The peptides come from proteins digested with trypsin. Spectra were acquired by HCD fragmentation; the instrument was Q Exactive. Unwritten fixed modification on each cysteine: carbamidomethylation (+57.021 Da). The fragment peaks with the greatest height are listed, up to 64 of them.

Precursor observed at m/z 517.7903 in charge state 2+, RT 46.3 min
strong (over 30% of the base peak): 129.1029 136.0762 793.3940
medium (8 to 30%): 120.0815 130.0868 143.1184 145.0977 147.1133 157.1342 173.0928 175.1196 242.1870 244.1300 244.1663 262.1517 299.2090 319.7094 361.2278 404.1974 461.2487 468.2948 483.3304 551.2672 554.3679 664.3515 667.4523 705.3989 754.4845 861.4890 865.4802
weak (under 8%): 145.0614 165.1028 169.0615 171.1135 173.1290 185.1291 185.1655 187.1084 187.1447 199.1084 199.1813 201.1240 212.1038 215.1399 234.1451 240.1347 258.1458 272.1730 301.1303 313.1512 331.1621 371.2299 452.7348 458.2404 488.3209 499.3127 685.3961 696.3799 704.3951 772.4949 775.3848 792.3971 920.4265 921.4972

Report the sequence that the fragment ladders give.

Precursor record: m/z 517.7903 | charge 2+ | neutral mass 1033.566 Da.

With water plus a proton (19.018) as the starting point, the y ladder from the C-terminus reads:
y1 147.1133: +128.0955 = K
y2 244.1663: +97.0530 = P
y3 404.1974: +160.0311 = C(+57.02)
y4 551.2672: +147.0698 = F
y5 664.3515: +113.0843 = L/I
y6 793.3940: +129.0425 = E
y7 921.4972: +128.1032 = K
End of the y ladder to MH+: 113.08 = L/I

Reading the b ions from the N-terminus, with a proton (1.007) as the start:
b2 242.1870: +241.1797 = a gap (could be K + L/I, in either order)
b3 371.2299: +129.0429 = E

So the match is IKEIFCPK, and its mass works out to 1033.563 Da. These steps cannot tell L from I.

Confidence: firm
Fragment annotation: 120.0815 [imm. F] | 129.1029 [y1-H2O+] | 130.0868 [y1-NH3+] | 147.1133 [y1+] | 234.1451 [b4-NH3++] | 242.1870 [b2+] | 244.1663 [y2+] | 371.2299 [b3+] | 404.1974 [y3+] | 452.7348 [y7-NH3++] | 461.2487 [y7++] | 551.2672 [y4+] | 664.3515 [y5+] | 775.3848 [y6-H2O+] | 793.3940 [y6+] | 921.4972 [y7+]